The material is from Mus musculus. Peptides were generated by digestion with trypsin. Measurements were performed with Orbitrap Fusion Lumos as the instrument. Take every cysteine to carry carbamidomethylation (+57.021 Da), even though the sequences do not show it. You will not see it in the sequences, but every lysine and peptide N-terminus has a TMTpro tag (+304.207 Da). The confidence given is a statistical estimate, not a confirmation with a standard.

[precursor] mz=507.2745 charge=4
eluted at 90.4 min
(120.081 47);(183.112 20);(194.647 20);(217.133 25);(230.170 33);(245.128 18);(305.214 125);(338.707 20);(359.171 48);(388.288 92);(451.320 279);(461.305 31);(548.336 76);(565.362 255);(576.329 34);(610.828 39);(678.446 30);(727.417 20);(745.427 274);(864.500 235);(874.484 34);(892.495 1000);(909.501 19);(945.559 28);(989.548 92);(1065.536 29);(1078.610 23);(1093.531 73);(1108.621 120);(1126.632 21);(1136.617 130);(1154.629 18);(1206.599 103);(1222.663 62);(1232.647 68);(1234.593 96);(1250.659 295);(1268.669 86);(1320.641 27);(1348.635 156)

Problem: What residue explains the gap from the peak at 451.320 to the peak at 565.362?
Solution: The two peaks differ by 114.042; this matches asparagine (N), residue mass 114.043.

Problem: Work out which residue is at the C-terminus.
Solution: It is lysine (K).

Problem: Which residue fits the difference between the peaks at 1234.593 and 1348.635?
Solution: Observed difference: 114.042. Matching residue: asparagine (N). Residue mass: 114.043.

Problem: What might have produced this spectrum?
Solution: {"RQSS(ph)FPFNLNK": "95%", "RQS(ph)SFPFNLNK": "5%"}

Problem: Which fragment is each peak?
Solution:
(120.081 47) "Imm-F";(183.112 20) "n/a";(194.647 20) "n/a";(217.133 25) "internal FP-CO";(230.170 33) "n/a";(245.128 18) "internal FP";(305.214 125) "cleaved tag";(338.707 20) "b3^2";(359.171 48) "internal PFN";(388.288 92) "n/a";(451.320 279) "y1";(461.305 31) "n/a";(548.336 76) "y2-NH3";(565.362 255) "y2";(576.329 34) "n/a";(610.828 39) "n/a";(678.446 30) "y3";(727.417 20) "n/a";(745.427 274) "b4-H3PO4";(864.500 235) "n/a";(874.484 34) "n/a";(892.495 1000) "b5-H3PO4";(909.501 19) "n/a";(945.559 28) "n/a";(989.548 92) "b6-H3PO4";(1065.536 29) "n/a";(1078.610 23) "n/a";(1093.531 73) "n/a";(1108.621 120) "n/a";(1126.632 21) "n/a";(1136.617 130) "b7-H3PO4";(1154.629 18) "n/a";(1206.599 103) "a7";(1222.663 62) "n/a";(1232.647 68) "n/a";(1234.593 96) "b7";(1250.659 295) "b8-H3PO4";(1268.669 86) "n/a";(1320.641 27) "a8";(1348.635 156) "b8"

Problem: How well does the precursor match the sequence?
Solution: -0.3 ppm, based on a calculated m/z of 507.2746.

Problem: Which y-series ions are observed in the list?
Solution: y1, y2 and y3.

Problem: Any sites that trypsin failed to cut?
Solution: Yes, 1; the enzyme did not cut after R1.

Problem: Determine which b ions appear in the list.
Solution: b3, b7 and b8.